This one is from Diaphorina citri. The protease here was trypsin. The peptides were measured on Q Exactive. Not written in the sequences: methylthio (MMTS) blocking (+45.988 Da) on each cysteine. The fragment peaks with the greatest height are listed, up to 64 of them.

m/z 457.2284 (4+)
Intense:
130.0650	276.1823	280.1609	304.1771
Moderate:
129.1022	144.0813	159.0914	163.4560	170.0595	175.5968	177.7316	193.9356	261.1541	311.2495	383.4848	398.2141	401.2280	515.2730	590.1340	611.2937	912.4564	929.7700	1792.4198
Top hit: RFPWGDGNHTLFHNK [90%]
Intensity explained: 45%
Cleavages seen: 4 of 14
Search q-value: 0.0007
Organism: Diaphorina citri
Matched peaks: 261.1541 is y(2) +NK; 398.2141 is y(3) +H; 304.1771 is b(2) +RF; 401.2280 is b(3) +P; 129.1022 is y(1)-H2O; 611.2937 is y(11)-H2O²⁺; 144.0813 is b(2)-NH3²⁺; 276.1823 is a(2); 159.0914 is imm(W)